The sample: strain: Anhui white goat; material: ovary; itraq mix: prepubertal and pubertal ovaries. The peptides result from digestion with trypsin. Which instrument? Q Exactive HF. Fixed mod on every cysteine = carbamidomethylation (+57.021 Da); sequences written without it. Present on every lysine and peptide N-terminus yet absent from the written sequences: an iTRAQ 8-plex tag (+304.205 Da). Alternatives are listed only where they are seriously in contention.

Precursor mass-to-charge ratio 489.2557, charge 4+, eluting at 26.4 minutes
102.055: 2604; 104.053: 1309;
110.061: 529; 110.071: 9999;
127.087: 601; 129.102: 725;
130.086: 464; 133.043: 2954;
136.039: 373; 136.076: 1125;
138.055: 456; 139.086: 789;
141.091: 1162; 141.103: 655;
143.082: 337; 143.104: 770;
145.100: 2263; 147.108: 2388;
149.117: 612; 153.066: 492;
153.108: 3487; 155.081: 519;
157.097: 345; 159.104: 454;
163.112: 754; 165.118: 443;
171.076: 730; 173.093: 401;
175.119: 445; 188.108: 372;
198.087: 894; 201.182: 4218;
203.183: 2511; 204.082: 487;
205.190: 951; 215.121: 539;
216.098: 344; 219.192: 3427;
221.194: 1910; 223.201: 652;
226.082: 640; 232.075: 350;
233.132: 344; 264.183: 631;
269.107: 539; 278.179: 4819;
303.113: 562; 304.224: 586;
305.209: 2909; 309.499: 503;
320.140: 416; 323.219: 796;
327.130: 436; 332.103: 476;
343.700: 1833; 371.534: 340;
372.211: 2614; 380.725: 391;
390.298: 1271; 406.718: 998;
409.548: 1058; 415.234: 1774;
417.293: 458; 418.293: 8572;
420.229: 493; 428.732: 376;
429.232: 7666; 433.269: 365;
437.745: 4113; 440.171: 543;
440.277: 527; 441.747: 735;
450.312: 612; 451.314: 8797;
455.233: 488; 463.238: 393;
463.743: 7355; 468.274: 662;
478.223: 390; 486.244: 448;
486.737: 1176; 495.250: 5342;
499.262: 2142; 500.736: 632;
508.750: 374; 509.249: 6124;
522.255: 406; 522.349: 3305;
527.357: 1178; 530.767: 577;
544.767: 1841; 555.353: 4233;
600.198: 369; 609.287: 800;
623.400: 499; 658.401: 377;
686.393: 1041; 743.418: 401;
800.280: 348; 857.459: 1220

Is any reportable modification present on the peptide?
The answer is no.

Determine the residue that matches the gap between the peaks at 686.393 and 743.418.
Measured gap 57.025 versus residue mass 57.021: a match to glycine (G).

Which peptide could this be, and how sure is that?
IHMGNCAENTAK
Estimated probability: 99%

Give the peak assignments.
110.071: immonium H, 451.314: y1, 418.293: b1, 429.232: b5²⁺, 509.249: b6²⁺, 278.179: b2²⁺, 555.353: b2, 522.349: y2, 133.043: immonium C(cam), 305.209: tag ion, 372.211: b4²⁺, 102.055: immonium E, 544.767: b7²⁺, 343.700: b3²⁺, 104.053: immonium M, 390.298: a1, 857.459: b5, 527.357: a2, 686.393: b3, 198.087: int NT-H2O, 609.287: b8²⁺, 500.736: b6-NH3²⁺, 303.113: int MGN, 440.171: int HMGN, 269.107: int HM, 155.081: int TA-H2O, 623.400: y3, 420.229: b5-H2O²⁺, 332.103: int GNC, 743.418: b4, 173.093: int TA, 658.401: a3, 232.075: int CA, 216.098: int NT

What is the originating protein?
Acetyl-CoA acetyltransferase, mitochondrial (ACAT1, A0A8C2RP62), residues 231 to 242.

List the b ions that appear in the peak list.
b1, b2, b3, b4, b5, b6, b7 and b8.

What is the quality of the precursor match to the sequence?
Error -4.3 ppm vs. calculated m/z 489.2578.

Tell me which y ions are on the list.
y1, y2 and y3.